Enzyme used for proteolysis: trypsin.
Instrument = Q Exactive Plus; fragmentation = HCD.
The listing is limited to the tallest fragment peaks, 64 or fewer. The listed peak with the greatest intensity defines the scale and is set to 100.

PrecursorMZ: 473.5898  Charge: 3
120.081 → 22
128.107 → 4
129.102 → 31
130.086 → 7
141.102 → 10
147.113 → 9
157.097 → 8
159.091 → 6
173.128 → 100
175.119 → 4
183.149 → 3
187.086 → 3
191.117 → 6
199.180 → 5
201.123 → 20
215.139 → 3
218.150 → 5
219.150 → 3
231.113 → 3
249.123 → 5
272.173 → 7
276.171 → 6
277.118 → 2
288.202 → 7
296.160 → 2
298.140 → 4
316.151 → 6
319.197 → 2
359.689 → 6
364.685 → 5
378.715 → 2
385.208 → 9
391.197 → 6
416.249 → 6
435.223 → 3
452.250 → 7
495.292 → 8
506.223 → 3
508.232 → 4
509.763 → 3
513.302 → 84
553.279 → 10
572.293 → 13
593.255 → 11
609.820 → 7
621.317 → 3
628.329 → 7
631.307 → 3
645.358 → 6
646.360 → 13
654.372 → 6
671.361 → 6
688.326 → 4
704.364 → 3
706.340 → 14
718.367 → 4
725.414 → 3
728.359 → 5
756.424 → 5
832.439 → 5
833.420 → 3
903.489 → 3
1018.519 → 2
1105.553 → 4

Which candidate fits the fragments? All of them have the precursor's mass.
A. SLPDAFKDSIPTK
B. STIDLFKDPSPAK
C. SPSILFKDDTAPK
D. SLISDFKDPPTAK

The answer is D.

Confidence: almost certain
Peak labels: 147.11 (y1 +K), 218.15 (y2 +A), 319.20 (y3 +T), 416.25 (y4 +P), 513.30 (y5 +P), 628.33 (y6 +D), 756.42 (y7 +K), 378.72 (y7(2+)), 903.49 (y8 +F), 452.25 (y8(2+)), 1018.52 (y9 +D), 509.76 (y9(2+)), 1105.55 (y10 +S), 553.28 (y10(2+)), 609.82 (y11(2+) +I), 201.12 (b2 +SL), 129.10 (y1-H2O), 130.09 (y1-NH3), 495.29 (y5-H2O), 173.13 (a2), 276.17 (internal FK), 296.16 (internal PPT), 298.14 (internal ISD-H2O), 316.15 (internal ISD), 391.20 (internal DFK), 506.22 (internal DFKD), 120.08 (Imm-F)